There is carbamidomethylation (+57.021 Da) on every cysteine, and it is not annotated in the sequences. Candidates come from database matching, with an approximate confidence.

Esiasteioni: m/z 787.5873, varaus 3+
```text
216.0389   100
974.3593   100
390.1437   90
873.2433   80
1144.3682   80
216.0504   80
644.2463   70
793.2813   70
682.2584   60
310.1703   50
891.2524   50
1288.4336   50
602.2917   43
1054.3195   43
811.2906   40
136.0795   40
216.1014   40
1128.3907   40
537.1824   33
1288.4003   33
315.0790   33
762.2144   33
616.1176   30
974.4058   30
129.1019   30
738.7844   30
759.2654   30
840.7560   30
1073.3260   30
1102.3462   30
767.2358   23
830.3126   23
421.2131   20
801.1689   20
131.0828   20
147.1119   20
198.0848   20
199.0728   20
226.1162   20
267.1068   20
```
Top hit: ASNKY[Phospho]GEY[Phospho]AY[Phospho]YEY[Phospho]EYK
Chance of being right: 0.30
Next best: ASNKY[Phospho]GEY[Phospho]AYY[Phospho]EY[Phospho]EYK (0.30); ASNKY[Phospho]GEY[Phospho]AY[Phospho]YEYEY[Phospho]K (0.15); ASNKY[Phospho]GEY[Phospho]AYY[Phospho]EYEY[Phospho]K (0.15)
Neutral mass: 2359.740 Da
Interpreted peaks, taking the likeliest candidate: 129.1019: y1-H2O | 131.0828: a2 | 147.1119: y1 | 310.1703: y2 | 421.2131: y3-H2O | 537.1824: b8++ | 644.2463: b5 | 682.2584: y4 | 767.2358: b11-NH3++ | 793.2813: y5-H2O | 811.2906: y5 | 830.3126: b7 | 974.3593: y6 | 1073.3260: b8 | 1144.3682: b9 | 1288.4336: y8

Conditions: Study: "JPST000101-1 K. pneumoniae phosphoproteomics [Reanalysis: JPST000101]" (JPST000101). The sample comes from Klebsiella pneumoniae. Protease for the digest: trypsin. Note that the instrument was TripleTOF 5600.